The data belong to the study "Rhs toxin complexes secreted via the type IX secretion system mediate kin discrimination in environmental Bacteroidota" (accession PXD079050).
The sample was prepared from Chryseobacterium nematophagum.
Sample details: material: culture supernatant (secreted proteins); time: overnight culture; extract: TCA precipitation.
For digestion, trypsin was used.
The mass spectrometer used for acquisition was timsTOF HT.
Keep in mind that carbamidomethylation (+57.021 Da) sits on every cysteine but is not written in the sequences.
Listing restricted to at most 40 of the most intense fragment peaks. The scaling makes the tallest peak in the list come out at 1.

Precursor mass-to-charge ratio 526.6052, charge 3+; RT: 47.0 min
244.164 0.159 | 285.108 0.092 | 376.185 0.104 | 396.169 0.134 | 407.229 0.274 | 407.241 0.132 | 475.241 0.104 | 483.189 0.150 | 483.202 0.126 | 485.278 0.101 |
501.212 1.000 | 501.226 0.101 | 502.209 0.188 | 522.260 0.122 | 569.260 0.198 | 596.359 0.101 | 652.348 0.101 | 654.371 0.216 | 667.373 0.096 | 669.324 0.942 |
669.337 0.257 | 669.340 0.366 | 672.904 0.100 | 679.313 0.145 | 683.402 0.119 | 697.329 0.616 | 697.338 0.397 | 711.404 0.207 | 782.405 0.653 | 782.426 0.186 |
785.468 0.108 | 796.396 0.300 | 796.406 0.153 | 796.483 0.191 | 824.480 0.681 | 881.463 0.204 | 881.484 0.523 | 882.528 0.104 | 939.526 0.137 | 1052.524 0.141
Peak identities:
ion	m/z
y2 +PK	244.164
y3 +Y	407.229
y4 +D	522.260
y5 +F	669.324
y6 +L	782.405
y7 +V	881.484
b4	501.212
b6 +PV	697.329
b7 +V	796.396
b3-H2O	396.169
b4-H2O	483.202
b6-H2O	679.313
a6	669.337
int(LFD)	376.185
Suggested sequence: HFESPVVLFDYPK [99%]
Modified residues: none; Monoisotopic mass: 1576.7926 Da; Precursor error: +0.8 ppm; Explained intensity: 53%; Bonds covered: 7 of 12; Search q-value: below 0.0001; Protein match: Asparagine--tRNA ligase (asnS, A0A3M7TF71); Precursor neutral mass: 1576.794 Da; Stretches of unproven order: H1-S4, P5-V6, P12-K13